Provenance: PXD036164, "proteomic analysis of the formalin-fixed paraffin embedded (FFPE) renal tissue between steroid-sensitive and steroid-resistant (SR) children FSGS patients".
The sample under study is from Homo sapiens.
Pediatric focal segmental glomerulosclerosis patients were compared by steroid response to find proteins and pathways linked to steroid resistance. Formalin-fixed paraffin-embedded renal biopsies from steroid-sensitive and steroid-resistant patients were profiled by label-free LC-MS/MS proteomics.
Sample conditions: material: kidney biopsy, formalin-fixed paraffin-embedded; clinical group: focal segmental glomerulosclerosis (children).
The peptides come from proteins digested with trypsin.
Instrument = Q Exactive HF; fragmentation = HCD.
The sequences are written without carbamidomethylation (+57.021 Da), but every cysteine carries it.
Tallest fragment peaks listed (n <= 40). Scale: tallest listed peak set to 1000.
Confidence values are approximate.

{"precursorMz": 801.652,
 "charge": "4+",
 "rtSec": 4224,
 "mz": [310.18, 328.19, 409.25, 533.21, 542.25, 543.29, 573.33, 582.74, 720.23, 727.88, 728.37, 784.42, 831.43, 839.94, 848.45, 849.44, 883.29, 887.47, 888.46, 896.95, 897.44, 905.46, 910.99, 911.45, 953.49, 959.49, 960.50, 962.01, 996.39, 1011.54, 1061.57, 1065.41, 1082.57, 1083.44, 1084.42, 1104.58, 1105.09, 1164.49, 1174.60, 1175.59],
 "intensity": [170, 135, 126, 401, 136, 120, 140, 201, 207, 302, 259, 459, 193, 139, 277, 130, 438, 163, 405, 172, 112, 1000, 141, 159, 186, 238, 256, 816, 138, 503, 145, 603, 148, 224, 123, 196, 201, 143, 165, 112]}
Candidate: M(ox)PCAEDYLSVVLNQLCVLHEK(me)TPVSDR - 20%; or M(ox)PCAEDYLSVVLNQLCVLHE(me)KTPVSDR - 5%; or M(ox)PCAEDYLSVVLNQLCVLHEKTPVSD(me)R - 5%
Neutral mass: 3202.579 Da
Explained peaks, taking the likeliest candidate:
mz,ion
720.23,b6
727.88,y12²⁺
784.42,y13²⁺
839.94,y14-NH3²⁺
848.45,y14²⁺
883.29,b7
896.95,y15-NH3²⁺
905.46,y15²⁺
953.49,y16-NH3²⁺
962.01,y16²⁺
996.39,b8
1011.54,y17²⁺
1065.41,b9-H2O
1082.57,y9
1104.58,y19²⁺
1164.49,b10-H2O